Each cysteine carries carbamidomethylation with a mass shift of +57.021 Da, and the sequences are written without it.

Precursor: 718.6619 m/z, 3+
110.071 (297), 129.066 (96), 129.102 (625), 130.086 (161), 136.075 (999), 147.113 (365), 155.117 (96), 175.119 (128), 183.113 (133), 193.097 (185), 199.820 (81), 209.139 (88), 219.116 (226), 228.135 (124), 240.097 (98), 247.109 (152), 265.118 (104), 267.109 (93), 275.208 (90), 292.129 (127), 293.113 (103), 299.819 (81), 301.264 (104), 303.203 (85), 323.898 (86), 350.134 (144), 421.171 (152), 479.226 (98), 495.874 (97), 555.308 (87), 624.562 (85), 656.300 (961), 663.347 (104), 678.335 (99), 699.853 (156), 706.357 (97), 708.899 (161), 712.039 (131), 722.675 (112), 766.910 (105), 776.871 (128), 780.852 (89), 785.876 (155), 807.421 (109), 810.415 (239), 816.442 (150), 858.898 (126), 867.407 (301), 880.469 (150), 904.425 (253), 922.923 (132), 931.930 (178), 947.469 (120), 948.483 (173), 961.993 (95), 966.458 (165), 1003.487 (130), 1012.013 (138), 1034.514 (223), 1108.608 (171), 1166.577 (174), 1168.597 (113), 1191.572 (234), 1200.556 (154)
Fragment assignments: y1 +K = 147.113, y3 +GV = 303.203, y7 = 663.347, y8 +F = 810.415, y9 +H = 947.469, y10 +S = 1034.514, y13^2+ +HNL = 699.853, y15^2+ +GD = 785.876, y16^2+ +Y = 867.407, y17^2+ +E = 931.930, b2 +AG = 129.066, b3 +Y = 292.129, b4 +E = 421.171, y1-H2O = 129.102, y1-NH3 = 130.086, y15-H2O^2+ = 776.871, y16-NH3^2+ = 858.898, y17-H2O^2+ = 922.923, int(AGV) = 228.135, int(GYE) = 350.134, imm H = 110.071, imm Y = 136.075
Best match: AGYEYGDHNLSHFTMGAGVK (0.99)
Precursor mass error: +0.1 ppm | Intensity explained: 45% | Bonds covered: 11 of 19 | Neutral mass: 2152.964 Da | Order not shown by the fragments: A1-G2, G6-D7, H8-L10, T14-A17, G18-V19

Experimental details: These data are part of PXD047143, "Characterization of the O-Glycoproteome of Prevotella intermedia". The sample comes from Prevotella intermedia ATCC 25611 = DSM 20706. The sample: strain: ATCC 25611. Protease: trypsin. For these measurements the instrument was Orbitrap Fusion Lumos.